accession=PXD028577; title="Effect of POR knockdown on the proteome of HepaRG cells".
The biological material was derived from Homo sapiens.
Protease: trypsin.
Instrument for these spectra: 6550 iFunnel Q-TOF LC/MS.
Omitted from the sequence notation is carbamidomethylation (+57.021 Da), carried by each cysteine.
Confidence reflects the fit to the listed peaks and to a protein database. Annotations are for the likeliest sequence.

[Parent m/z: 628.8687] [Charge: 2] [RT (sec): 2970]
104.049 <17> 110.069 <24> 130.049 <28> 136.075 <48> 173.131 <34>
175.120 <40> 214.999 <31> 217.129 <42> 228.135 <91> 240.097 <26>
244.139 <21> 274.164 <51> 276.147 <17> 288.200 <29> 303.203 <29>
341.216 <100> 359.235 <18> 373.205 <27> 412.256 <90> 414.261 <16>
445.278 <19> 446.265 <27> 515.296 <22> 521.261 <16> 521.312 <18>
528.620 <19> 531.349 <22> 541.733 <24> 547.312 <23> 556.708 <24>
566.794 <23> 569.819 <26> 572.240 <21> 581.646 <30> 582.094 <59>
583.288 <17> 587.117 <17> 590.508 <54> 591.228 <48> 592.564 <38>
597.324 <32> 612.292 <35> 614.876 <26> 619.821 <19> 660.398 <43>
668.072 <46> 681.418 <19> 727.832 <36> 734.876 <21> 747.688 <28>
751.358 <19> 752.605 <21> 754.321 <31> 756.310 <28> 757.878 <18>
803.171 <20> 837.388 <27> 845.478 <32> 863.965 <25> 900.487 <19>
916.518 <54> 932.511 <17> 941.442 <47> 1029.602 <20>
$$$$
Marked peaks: y(1) +R at 175.120, y(2) +L at 288.200, y(3) +A at 359.235, y(4) +S at 446.265, y(5) +T at 547.312, y(6) +L at 660.398, y(8) +NA at 845.478, y(9) +A at 916.518, y(10) +L at 1029.602, y(10)++ at 515.296, b(2) +(+43.01)-AL at 228.135, b(3) +L at 341.216, b(4) +A at 412.256, b(6) +NA at 597.324, int(ALTS) at 373.205
ID: (+43.01)-ALLANALTSALR
P(correct): 90%
Modified residues: carbamylation on the N-terminus
Calculated mass: 1255.7248 Da
Precursor mass error: -1.6 ppm
Intensity explained: 32%
Cleavages seen: 9 of 11
Organism: Homo sapiens
Precursor neutral mass: 1255.723 Da
Residues whose order the peaks leave open: A1-L2, N5-A6